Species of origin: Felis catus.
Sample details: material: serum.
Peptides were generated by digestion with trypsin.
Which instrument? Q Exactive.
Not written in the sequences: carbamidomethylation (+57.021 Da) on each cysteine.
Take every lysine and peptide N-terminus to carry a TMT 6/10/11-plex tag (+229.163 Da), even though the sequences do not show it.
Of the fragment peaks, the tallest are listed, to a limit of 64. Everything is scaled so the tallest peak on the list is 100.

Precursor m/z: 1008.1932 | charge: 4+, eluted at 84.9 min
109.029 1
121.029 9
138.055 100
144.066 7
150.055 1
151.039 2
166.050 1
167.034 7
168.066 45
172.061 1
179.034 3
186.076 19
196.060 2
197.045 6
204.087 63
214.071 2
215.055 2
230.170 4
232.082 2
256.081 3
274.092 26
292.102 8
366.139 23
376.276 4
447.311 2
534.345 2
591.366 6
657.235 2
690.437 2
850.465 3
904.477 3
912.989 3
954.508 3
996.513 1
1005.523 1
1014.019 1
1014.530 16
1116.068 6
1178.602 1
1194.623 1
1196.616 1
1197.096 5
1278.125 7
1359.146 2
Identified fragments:
138.06 → ox HexNAc fragment
204.09 → ox HexNAc
168.07 → ox HexNAc-2H2O
274.09 → ox NeuAc-H2O
366.14 → ox HexHexNAc
186.08 → ox HexNAc-H2O
1014.53 → Y1^2
292.10 → ox NeuAc
144.07 → ox HexNAc fragment
1278.13 → Y4^2
591.37 → y4
1116.07 → Y2^2
1197.10 → Y3^2
376.28 → y1
230.17 → whole tag
850.47 → y6
912.99 → Y0^2
1359.15 → Y5^2
690.44 → y5
534.35 → y3
447.31 → y2
657.24 → ox HexHexNAcNeuAc
1194.62 → y9
Call: N(HexNAc4Hex5NeuAc2)SSLCALCVGSAK
Estimated confidence: 90%
Alternative assignments: none
Mass error: +1.8 ppm | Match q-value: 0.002 | Protein match: Serotransferrin (TF, A0ABI7XZV6) | Position in protein: 517-529 | Neutral mass: 4028.744 Da | Residues the ladder does not order: N1-L4, C5-L7